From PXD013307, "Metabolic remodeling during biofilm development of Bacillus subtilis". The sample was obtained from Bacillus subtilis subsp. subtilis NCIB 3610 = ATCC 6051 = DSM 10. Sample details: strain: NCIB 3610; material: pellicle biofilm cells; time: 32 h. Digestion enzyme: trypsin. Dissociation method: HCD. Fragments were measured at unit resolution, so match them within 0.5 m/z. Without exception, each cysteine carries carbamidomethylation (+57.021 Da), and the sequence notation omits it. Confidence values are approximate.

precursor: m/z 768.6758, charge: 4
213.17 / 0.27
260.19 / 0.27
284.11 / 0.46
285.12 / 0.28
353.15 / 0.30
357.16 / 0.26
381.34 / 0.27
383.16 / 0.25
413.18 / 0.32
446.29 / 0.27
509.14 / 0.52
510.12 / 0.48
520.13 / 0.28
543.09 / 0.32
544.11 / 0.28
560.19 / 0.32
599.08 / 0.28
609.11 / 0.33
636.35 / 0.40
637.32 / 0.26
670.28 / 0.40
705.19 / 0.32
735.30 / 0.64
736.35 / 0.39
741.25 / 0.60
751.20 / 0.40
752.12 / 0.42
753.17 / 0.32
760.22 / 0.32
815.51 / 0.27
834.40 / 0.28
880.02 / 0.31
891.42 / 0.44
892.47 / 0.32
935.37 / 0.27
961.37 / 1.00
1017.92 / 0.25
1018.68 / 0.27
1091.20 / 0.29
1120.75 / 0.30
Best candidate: IRVPLGVVGM(ox)IYEARPNVTVDAATLCLK
Probability: 90%
Mods: oxidation on M10
Formula: C136H231N37O39S2
Theoretical neutral mass: 3070.6671 Da
Precursor mass error: +2.3 ppm
Share of listed intensity explained: 36%
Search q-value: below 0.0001
From protein: Gamma-glutamyl phosphate reductase (proA, P39821)
Position in protein: 110-137
Protein's organism: Bacillus subtilis
Order not shown by the fragments: I1-G6, G9-M10, Y12-A22, A23-C26, L27-K28
Assignments:
213.17 / 0.27 <?>
260.19 / 0.27 <y2+>
284.11 / 0.46 <?>
285.12 / 0.28 <?>
353.15 / 0.30 <y6++>
357.16 / 0.26 <?>
381.34 / 0.27 <?>
383.16 / 0.25 <?>
413.18 / 0.32 <?>
446.29 / 0.27 <b9++ or y8++>
509.14 / 0.52 <?>
510.12 / 0.48 <?>
520.13 / 0.28 <y14+++ or b10++>
543.09 / 0.32 <?>
544.11 / 0.28 <?>
560.19 / 0.32 <?>
599.08 / 0.28 <?>
609.11 / 0.33 <?>
636.35 / 0.40 <b6+>
637.32 / 0.26 <?>
670.28 / 0.40 <?>
705.19 / 0.32 <y6+>
735.30 / 0.64 <b7+>
736.35 / 0.39 <b7+ 13C>
741.25 / 0.60 <?>
751.20 / 0.40 <?>
752.12 / 0.42 <?>
753.17 / 0.32 <?>
760.22 / 0.32 <?>
815.51 / 0.27 <?>
834.40 / 0.28 <b8+>
880.02 / 0.31 <?>
891.42 / 0.44 <y8+ or b9+>
892.47 / 0.32 <?>
935.37 / 0.27 <?>
961.37 / 1.00 <y17++>
1017.92 / 0.25 <y18++>
1018.68 / 0.27 <?>
1091.20 / 0.29 <b20++ or y19++>
1120.75 / 0.30 <?>